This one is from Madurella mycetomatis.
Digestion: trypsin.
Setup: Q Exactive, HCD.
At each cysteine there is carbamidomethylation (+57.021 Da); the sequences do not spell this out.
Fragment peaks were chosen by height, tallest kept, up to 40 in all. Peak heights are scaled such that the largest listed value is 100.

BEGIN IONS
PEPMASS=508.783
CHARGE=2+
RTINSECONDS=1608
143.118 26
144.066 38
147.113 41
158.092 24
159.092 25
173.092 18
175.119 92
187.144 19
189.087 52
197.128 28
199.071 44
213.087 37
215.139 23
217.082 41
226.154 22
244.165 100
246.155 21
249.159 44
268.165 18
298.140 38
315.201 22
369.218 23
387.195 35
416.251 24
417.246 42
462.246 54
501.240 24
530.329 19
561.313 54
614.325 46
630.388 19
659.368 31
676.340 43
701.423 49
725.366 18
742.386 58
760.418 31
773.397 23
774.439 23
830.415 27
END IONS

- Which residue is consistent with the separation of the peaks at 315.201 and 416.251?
  That is a gap of 101.050, so it matches threonine (T) (residue mass 101.048).

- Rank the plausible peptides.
  DTVATITAPK 99%

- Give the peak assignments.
    147.113 y1+
  189.087 a2+
  199.071 b2-H2O+
  217.082 b2+
  226.154 y2-H2O+
  244.165 y2+
  298.140 b3-H2O+
  315.201 y3+
  387.195 b4+
  416.251 y4+
  630.388 y6+
  701.423 y7+
  773.397 b8+

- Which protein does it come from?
  Pyranose dehydrogenase 3 (MMYC01_204230, A0A175WA90), residues 468 to 477.

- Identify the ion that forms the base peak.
  Ion y2+ is the peak at m/z 244.165: the last 2 residues (PK), charge 1+.

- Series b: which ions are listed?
  b2, b4 and b8.